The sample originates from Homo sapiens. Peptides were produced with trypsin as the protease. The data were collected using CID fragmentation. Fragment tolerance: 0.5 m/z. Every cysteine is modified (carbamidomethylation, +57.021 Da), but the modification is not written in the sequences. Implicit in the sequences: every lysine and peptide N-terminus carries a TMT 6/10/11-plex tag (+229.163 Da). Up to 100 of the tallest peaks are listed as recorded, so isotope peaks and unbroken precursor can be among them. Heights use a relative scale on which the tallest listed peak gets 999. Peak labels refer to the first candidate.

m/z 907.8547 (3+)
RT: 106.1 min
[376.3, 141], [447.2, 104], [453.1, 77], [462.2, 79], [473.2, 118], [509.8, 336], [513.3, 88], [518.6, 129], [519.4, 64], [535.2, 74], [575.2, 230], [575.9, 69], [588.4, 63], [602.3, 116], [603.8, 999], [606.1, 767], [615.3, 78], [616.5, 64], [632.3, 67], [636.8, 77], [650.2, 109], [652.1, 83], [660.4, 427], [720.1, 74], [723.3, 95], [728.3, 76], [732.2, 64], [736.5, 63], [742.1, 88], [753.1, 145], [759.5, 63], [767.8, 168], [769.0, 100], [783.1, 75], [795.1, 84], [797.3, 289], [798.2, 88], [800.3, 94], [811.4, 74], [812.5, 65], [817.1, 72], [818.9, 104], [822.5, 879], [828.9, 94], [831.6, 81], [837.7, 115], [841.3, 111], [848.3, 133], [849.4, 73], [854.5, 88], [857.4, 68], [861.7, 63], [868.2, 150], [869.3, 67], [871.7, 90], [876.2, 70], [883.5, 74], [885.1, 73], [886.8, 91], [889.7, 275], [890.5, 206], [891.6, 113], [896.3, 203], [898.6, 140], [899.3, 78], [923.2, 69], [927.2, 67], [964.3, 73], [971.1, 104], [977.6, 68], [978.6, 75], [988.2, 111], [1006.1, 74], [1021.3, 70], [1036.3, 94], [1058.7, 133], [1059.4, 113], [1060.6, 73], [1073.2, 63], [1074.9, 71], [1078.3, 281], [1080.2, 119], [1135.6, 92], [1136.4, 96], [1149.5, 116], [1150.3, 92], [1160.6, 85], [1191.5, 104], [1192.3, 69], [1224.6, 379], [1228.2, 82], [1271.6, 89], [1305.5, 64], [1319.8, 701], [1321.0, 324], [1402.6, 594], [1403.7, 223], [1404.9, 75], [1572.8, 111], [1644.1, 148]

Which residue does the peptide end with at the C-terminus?
Cysteine (C).

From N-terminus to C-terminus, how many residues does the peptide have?
It contains 24 residues.

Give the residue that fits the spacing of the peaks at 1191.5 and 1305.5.
Subtraction gives 114.0, which matches the residue mass of asparagine (N) (114.0).

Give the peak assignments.
y6 at 606.1 | y7 +F at 753.1 | y8 +D at 868.2 | y10 +PI at 1078.3 | y11 +L at 1191.5 | y12 +N at 1305.5 | y13 +P at 1402.6 | y15 +GL at 1572.8 | b3 +GLL at 513.3 | b5 +PL at 723.3 | b9 at 1149.5 | b10^2+ +G at 603.8 | b11 +L at 1319.8 | b11^2+ at 660.4 | b14 +PNL at 1644.1 | b18^2+ at 1058.7 | b6 or b14^2+ at 822.5 | y8 isotope at 869.3 | b11 isotope at 1321.0 | y13 isotope at 1403.7

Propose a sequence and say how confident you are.
GLLPLVTILGLPNLPIDFPTSAAC (almost certain, 99%)

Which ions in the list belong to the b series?
b3, b5, b9, b10, b11, b14 and b18.

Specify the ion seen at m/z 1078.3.
m/z 1078.3 represents y10, namely the last 10 residues (PIDFPTSAAC), charge 1+.